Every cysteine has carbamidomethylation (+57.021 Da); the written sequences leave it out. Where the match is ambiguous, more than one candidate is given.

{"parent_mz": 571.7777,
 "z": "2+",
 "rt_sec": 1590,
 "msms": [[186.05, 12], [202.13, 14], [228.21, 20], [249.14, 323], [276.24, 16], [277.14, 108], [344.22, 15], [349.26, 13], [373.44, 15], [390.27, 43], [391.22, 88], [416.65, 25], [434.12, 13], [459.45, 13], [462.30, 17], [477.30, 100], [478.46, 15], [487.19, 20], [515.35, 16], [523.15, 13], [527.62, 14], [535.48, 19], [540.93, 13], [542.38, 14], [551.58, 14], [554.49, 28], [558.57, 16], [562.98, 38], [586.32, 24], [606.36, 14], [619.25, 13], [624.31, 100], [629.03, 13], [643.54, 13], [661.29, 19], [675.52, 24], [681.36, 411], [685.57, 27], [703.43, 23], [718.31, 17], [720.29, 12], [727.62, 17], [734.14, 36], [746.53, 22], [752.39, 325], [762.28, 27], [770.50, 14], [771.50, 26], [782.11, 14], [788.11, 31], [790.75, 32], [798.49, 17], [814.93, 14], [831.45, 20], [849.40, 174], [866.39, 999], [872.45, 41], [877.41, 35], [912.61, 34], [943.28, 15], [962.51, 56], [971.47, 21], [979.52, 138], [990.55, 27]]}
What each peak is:
  866.39 y(9)
  681.36 y(7)
  752.39 y(8)
  249.14 a(2)
  849.40 b(9)-H2O or y(9)-NH3
  979.52 y(10)
  277.14 b(2)
  624.31 y(6)
  477.30 y(5)
  391.22 b(3)
  962.51 y(10)-NH3
  390.27 y(4)
  562.98 precursor-H2O++
  478.46 y(5) iso1
What it could be:
1. YLNAGFSGGEK 99%
Calculated monoisotopic mass: 1141.5404 Da | Explained intensity: 75% | Bond coverage: 7 of 10 | Stretches of unproven order: G8-K11

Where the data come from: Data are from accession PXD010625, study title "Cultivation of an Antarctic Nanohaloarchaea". Sample details: run type: fraction series; organism: Candidatus Nanohaloarchaeum antarcticus with Halorubrum lacusprofundi (enrichment co-culture); material: cells (whole cell protein extract); extract: SDS-PAGE gel slice, in-gel trypsin digest; fraction: gel slice below 52 kDa. Protease: trypsin. MS instrument: Orbitrap Fusion Lumos. Fragments were measured at unit resolution, so match them within 0.5 m/z.